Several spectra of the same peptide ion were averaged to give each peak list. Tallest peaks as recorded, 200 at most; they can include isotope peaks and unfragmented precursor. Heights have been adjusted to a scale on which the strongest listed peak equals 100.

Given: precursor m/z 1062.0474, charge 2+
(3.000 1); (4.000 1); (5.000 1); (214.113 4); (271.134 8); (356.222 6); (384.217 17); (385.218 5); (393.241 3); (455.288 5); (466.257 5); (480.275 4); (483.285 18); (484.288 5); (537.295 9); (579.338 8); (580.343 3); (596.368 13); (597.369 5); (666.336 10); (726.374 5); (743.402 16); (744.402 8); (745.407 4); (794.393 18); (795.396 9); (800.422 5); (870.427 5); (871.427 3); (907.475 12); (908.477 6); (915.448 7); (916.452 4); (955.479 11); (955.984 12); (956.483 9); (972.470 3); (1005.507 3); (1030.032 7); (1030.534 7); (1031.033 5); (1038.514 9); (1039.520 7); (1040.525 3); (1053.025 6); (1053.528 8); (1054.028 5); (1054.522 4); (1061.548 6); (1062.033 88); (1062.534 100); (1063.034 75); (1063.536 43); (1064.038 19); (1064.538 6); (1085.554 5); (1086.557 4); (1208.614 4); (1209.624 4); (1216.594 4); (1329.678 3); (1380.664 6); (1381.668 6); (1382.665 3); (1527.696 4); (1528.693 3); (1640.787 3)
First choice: NVGIVLM(ox)GDGLMIQEGSFVK
Confidence: very strong, 99%
Elemental formula: C93H155N23O29S2
Intensity explained: 95%
From protein: ATP synthase subunit alpha, chloroplastic (atpA, P05022)
Protein positions: 71-90
Protein's organism: Zea mays
Interpreted peaks: 1062.534 = parent++ isotope, 1062.033 = parent++, 1063.034 = parent++ 2nd isotope, 1063.536 = parent++ 3rd isotope, 794.393 = y7+, 483.285 = b5+, 384.217 = b4+, 743.402 = b7+, 596.368 = b6+, 907.475 = y8+, 955.984 = y18++ isotope, 955.479 = y18++, 666.336 = y6+, 795.396 = y7+ isotope, 1038.514 = y9+, 537.295 = y5+, 956.483 = y18++ 2nd isotope, 1053.528 = parent-NH3++, 271.134 = b3+, 744.402 = b7+ isotope, 579.338 = b6-NH3+, 1039.520 = y9+ isotope, 915.448 = b9+, 1030.032 = parent-CH4SO++, 1030.534 = parent-CH4SO++ isotope, 908.477 = b10-CH4SO+, 356.222 = a4+, 1381.668 = y13+ isotope, 1380.664 = y13+, 1053.025 = parent-H2O++, 1085.554 = b11+, 1031.033 = parent-CH4SO++ 2nd isotope, 1054.028 = parent-NH3++ isotope, 484.288 = b5+ isotope, 800.422 = b8+, 870.427 = y16++, 455.288 = a5+, 726.374 = b7-NH3+, 385.218 = b4+ isotope, 466.257 = b5-NH3+, 597.369 = b6+ isotope, 1086.557 = b11+ isotope, 916.452 = b9+ isotope, 1208.614 = y11+, 1054.522 = parent-NH3++ 2nd isotope, 480.275 = y4+, 214.113 = b2+, 745.407 = b7+ 2nd isotope, 1209.624 = y11+ isotope, 1527.696 = y14+, 1216.594 = b12+, 1329.678 = b13+, 393.241 = y3+, 1382.665 = y13+ 2nd isotope, 1640.787 = y15+, 972.470 = b10+, 580.343 = b6-NH3+ isotope, 1528.693 = y14+ isotope, 1040.525 = y9+ 2nd isotope

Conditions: The sample comes from Zea mays. Fragmented using CID.